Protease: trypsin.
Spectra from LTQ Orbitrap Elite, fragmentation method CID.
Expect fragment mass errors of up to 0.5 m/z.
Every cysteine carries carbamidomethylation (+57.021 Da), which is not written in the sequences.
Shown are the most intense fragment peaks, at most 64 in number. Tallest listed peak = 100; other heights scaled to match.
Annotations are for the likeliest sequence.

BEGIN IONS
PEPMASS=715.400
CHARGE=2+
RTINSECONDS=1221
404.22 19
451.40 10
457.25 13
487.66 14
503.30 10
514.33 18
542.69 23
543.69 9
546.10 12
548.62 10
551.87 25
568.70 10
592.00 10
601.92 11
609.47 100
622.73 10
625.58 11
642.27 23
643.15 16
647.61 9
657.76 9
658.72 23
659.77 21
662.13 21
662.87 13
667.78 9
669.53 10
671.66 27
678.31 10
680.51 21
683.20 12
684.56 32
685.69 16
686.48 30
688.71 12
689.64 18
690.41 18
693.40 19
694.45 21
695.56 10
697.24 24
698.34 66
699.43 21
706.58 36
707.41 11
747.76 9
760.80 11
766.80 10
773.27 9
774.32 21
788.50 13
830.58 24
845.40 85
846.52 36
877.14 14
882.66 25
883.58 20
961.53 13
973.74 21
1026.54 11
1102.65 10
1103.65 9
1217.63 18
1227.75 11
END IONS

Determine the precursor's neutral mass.
1428.785 Da = 2 × (m/z − 1.00728).

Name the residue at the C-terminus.
Lysine, K.

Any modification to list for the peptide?
The answer is no.

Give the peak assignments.
y(4) 404.22
y(5) +V 503.30
y(8) +GEV 788.50
y(9) +G 845.40
y(10) +K 973.74
y(11) +E 1102.65
y(11)^2 551.87
y(12) +D 1217.63
y(12)^2 609.47
b(4) 457.25
b(6) +KG 642.27
b(10) 1026.54
parent-H2O^2 706.58
y(9)+i 846.52

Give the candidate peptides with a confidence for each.
1. LVDEKGGEVVSIGK: confident, 99%

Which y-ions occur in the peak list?
y4, y5, y8, y9, y10, y11 and y12.

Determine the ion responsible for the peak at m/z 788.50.
The peak at m/z 788.50 is assigned to y(8), which represents the last 8 residues (GEVVSIGK), charge 1+.